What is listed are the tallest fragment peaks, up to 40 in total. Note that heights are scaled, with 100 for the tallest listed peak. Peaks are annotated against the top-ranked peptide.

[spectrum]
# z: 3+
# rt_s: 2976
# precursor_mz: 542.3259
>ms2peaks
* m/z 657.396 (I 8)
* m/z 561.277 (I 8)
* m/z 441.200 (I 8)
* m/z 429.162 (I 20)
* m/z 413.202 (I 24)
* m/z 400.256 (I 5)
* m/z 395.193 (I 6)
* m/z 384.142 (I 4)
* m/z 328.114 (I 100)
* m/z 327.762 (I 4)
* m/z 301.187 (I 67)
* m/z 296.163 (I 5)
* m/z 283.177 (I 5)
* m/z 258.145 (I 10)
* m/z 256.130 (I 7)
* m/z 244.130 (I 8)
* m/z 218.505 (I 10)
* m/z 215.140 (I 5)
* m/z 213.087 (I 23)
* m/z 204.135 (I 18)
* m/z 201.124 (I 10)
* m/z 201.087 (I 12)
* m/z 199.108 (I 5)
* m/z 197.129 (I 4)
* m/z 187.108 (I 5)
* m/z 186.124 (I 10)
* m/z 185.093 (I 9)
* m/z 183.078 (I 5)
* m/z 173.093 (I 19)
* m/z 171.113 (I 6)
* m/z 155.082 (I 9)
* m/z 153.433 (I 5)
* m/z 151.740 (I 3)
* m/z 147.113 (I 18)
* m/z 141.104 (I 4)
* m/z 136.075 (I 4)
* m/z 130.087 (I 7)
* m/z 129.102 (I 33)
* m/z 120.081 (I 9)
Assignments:
y1-H2O: 129.102
y1-NH3: 130.087
y1: 147.113
a2: 173.093
b2-H2O: 183.078
y2-H2O: 186.124
y2-NH3: 187.108
b2: 201.087
y2: 204.135
int. SVA: 258.145
y3-H2O: 283.177
b3-H2O: 296.163
y3: 301.187
y4: 400.256
y7: 657.396
Best candidate: EAIGKDKLLSVAVPGK (confidence 90%)
Modified residues: none
Monoisotopic mass: 1623.9560 Da
Mass error: -0.1 ppm
Cleavages seen: 6 of 15
Order taken from the database: E1-A2, I3-L9, S10-A12

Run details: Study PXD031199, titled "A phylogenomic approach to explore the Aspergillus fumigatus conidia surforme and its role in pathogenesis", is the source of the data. Peptides were produced with trypsin as the protease. Instrument used: Q Exactive HF.